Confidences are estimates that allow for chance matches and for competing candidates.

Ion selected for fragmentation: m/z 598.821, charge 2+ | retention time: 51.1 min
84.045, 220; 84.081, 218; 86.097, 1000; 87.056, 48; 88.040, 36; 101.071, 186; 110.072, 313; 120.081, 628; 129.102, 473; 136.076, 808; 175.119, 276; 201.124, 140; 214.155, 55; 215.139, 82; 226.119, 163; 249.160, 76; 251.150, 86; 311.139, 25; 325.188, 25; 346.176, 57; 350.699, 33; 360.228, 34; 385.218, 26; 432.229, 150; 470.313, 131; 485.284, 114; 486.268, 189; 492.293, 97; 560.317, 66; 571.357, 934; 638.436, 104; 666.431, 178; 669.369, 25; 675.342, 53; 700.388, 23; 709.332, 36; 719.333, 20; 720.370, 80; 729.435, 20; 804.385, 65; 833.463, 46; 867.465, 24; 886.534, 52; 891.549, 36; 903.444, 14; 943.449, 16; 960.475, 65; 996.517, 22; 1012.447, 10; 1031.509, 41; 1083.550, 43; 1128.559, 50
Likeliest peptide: ISYLTQMNVK, very high, 99%
Chemical formula: C53H89N13O16S | Backbone bonds with an ion: 5 of 9 | From protein: Flap endonuclease GEN homolog 1 (Gen1, Q8BMI4) | Organism: Mus musculus | Residues the ladder does not order: T5-M7, N8-K10
Marked peaks:
84.045, 220 [imm(Q-17)]; 84.081, 218 [imm(K-17)]; 86.097, 1000 [imm(L/I)]; 87.056, 48 [imm(N)]; 88.040, 36 [unassigned]; 101.071, 186 [imm(Q)]; 110.072, 313 [unassigned]; 120.081, 628 [unassigned]; 129.102, 473 [y1-18]; 136.076, 808 [imm(Y)]; 175.119, 276 [unassigned]; 201.124, 140 [b2]; 214.155, 55 [unassigned]; 215.139, 82 [unassigned]; 226.119, 163 [unassigned]; 249.160, 76 [unassigned]; 251.150, 86 [unassigned]; 311.139, 25 [unassigned]; 325.188, 25 [unassigned]; 346.176, 57 [b3-18]; 350.699, 33 [unassigned]; 360.228, 34 [y3]; 385.218, 26 [unassigned]; 432.229, 150 [unassigned]; 470.313, 131 [unassigned]; 485.284, 114 [unassigned]; 486.268, 189 [unassigned]; 492.293, 97 [unassigned]; 560.317, 66 [unassigned]; 571.357, 934 [unassigned]; 638.436, 104 [unassigned]; 666.431, 178 [unassigned]; 669.369, 25 [unassigned]; 675.342, 53 [unassigned]; 700.388, 23 [unassigned]; 709.332, 36 [unassigned]; 719.333, 20 [unassigned]; 720.370, 80 [y6]; 729.435, 20 [unassigned]; 804.385, 65 [unassigned]; 833.463, 46 [y7]; 867.465, 24 [unassigned]; 886.534, 52 [unassigned]; 891.549, 36 [unassigned]; 903.444, 14 [unassigned]; 943.449, 16 [unassigned]; 960.475, 65 [unassigned]; 996.517, 22 [y8]; 1012.447, 10 [unassigned]; 1031.509, 41 [unassigned]; 1083.550, 43 [y9]; 1128.559, 50 [unassigned]

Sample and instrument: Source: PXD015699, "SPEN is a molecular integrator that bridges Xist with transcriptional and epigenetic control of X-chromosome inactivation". Derived from Mus musculus. The sample: material: nuclear extract; extract: GFP-trap immunoprecipitate. The proteins underwent trypsin digestion. Acquisition: HCD on Q Exactive HF-X.